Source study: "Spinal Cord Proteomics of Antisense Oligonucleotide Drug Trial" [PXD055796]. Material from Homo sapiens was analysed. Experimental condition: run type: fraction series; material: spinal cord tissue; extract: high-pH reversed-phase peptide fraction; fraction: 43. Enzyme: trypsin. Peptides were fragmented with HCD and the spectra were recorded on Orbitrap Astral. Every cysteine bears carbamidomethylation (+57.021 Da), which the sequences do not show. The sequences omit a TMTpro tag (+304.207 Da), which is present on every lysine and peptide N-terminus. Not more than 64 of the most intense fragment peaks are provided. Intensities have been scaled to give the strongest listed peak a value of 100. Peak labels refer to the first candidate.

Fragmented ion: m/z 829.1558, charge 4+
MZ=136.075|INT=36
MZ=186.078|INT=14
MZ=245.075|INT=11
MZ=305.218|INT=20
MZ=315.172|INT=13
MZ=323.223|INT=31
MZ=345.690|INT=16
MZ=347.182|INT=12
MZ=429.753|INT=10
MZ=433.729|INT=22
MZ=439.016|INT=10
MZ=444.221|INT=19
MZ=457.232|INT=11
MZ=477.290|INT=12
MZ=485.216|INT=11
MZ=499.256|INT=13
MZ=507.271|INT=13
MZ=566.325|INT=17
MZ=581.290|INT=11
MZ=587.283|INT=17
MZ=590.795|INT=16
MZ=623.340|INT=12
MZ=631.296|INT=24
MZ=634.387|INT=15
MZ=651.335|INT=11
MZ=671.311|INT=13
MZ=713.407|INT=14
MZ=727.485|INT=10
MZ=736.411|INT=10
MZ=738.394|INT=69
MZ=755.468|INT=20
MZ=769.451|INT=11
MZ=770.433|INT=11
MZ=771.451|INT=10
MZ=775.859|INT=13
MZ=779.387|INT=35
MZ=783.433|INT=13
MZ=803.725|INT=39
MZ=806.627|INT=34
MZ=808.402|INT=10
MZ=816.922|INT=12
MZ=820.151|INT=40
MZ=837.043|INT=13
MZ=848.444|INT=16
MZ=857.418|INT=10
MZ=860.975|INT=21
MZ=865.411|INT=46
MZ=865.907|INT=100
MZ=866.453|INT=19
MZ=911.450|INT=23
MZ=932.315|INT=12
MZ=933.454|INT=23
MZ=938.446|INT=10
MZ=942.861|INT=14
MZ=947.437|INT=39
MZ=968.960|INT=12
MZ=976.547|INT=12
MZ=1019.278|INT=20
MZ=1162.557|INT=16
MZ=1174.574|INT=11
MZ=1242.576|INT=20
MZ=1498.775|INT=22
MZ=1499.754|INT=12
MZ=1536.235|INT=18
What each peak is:
* 738.394 = y4
* 865.411 = b13^2
* 136.075 = immonium Y
* 779.387 = b11^2
* 433.729 = y5^2
* 1242.576 = b8-H2O
* 866.453 = y5
* 587.283 = b7^2
* 848.444 = y5-H2O
* 507.271 = b6^2
* 770.433 = b4
* 457.232 = int VIED
Plausible peptides: {"TVQHQDCSPLSGDYVIEDVQGDDK": 0.90}
PTMs: only the fixed ones | Share of listed intensity explained: 25% | Cleavages seen: 7 of 23 | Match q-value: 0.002 | Species: Homo sapiens | Measured neutral mass: 3312.594 Da